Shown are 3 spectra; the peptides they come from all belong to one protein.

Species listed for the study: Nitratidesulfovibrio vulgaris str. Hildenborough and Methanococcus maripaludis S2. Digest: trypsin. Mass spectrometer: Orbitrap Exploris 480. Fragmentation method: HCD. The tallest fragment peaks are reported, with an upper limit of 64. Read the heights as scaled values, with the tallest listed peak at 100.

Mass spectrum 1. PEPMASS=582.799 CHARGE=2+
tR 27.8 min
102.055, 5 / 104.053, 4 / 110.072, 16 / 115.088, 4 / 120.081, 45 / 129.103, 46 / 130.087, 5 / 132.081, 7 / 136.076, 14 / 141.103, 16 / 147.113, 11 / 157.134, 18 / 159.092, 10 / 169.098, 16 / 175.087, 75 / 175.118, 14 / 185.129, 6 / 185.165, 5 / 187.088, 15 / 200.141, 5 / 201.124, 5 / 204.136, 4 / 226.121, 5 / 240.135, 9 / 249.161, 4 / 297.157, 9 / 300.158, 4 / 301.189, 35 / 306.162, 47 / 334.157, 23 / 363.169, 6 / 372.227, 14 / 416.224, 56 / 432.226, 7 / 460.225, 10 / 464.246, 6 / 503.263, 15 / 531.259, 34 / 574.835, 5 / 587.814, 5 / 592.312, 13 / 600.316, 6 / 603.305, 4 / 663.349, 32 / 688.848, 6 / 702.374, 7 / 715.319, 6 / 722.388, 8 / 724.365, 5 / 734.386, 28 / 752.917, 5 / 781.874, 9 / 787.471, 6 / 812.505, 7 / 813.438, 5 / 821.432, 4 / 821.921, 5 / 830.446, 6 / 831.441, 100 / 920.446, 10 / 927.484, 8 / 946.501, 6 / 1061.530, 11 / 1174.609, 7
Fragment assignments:
  147.11 y1 +K
  204.14 y2 +G
  301.19 y3 +P
  372.23 y4 +A
  592.31 y6 +GY
  663.35 y7 +A
  734.39 y8 +A
  831.44 y9 +P
  416.22 y9^2
  334.16 b2 +FW
  129.10 y1-H2O
  130.09 y1-NH3
  306.16 a2
  141.10 internal PA-CO
  169.10 internal PA
  226.12 internal APG
  240.14 internal PAA
  297.16 internal PAAG
  363.17 internal AAGY
  460.23 internal PAAGY
  531.26 internal PAAGYA
  120.08 imm(F)
  136.08 imm(Y)
  159.09 imm(W)
Best match: FWPAAGYAPGK
Match probability: 99%
Alternatives: none

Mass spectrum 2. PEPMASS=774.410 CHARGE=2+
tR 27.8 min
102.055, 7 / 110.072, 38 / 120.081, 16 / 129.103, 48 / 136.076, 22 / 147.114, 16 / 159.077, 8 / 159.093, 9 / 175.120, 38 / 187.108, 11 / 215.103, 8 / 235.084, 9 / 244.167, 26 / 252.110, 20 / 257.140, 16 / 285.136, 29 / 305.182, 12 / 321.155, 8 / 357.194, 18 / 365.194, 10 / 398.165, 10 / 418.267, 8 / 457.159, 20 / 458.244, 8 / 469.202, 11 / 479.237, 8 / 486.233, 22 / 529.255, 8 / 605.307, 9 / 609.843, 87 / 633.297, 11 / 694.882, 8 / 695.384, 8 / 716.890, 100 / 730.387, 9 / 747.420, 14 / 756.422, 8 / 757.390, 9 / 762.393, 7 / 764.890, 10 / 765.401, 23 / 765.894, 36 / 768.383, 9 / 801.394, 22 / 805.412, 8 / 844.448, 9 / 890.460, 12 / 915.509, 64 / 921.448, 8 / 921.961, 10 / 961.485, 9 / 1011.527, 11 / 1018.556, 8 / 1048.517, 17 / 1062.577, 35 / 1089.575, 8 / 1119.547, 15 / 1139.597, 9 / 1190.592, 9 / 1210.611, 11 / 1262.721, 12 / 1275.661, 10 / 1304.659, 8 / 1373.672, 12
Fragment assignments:
  175.12 y1 +R
  747.42 y6
  915.51 y8 +PA
  1062.58 y9 +F
  609.84 y10^2 +R
  716.89 y12^2 +VD
  215.10 b2 +DV
  486.23 b4 +DR
  633.30 b5 +F
  801.39 b7 +PA
  1011.53 b9 +PL
  1139.60 b10 +Q
  1210.61 b11 +A
  1373.67 b12 +Y
  321.16 y2-NH3
  730.39 y6-NH3
  469.20 b4-NH3
  187.11 a2
  605.31 a5
  765.40 prec-H2O^2
  765.89 prec-NH3^2
  120.08 imm(F)
  136.08 imm(Y)
Best match: DVDRFPAPLQAYR
Match probability: 99%
Alternatives: none
Probable co-eluting peptide: EASAAASAQLEDMVR, 2+, precursor 774.87. Ions: y8 961.49, y9 1048.52, y10 1119.55, y11 1190.59

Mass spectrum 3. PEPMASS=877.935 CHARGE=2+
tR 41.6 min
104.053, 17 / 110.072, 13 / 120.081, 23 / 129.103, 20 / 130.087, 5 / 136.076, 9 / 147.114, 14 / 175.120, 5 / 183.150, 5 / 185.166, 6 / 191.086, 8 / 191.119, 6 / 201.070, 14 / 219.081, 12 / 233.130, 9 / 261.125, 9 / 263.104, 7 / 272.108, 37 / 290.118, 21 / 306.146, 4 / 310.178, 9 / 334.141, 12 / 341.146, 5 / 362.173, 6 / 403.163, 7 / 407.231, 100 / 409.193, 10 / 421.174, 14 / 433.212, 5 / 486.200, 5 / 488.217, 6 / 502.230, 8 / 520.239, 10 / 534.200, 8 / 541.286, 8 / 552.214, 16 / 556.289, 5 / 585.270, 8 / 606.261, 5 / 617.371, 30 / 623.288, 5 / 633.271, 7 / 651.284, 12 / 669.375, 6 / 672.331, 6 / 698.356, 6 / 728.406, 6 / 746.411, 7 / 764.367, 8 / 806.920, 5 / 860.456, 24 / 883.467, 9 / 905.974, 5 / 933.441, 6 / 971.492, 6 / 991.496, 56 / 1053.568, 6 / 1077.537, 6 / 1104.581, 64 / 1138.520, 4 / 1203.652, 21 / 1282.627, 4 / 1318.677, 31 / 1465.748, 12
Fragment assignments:
  147.11 y1 +K
  310.18 y2 +Y
  407.23 y3 +P
  617.37 y5 +PI
  746.41 y6 +E
  860.46 y7 +N
  991.50 y8 +M
  1104.58 y9 +I
  1203.65 y10 +V
  1318.68 y11 +D
  1465.75 y12 +F
  219.08 b2 +MS
  290.12 b3 +A
  552.21 b5 +FD
  651.28 b6 +V
  764.37 b7 +I
  129.10 y1-H2O
  130.09 y1-NH3
  728.41 y6-H2O
  201.07 b2-H2O
  272.11 b3-H2O
  534.20 b5-H2O
  633.27 b6-H2O
  191.09 a2
  623.29 a6
  233.13 internal PY-CO
  261.13 internal PY
  263.10 internal FD
  306.15 internal SAF
  334.14 internal AFD
  341.15 internal NEP
  362.17 internal FDV
  421.17 internal SAFD
  433.21 internal AFDV
  488.22 internal IMNE
  104.05 imm(M)
  120.08 imm(F)
  136.08 imm(Y)
Best match: MSAFDVIMNEPIPYK
Match probability: 99%
Alternatives: none

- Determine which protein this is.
  Phosphoribosylaminoimidazole-succinocarboxamide synthase (purC, Q72DY4, Nitratidesulfovibrio vulgaris).

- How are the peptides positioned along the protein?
  MSAFDVIMNEPIPYK (39-53), DVDRFPAPLQAYR (80-92), FWPAAGYAPGK (234-244).

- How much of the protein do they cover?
  39/298 residues (13%).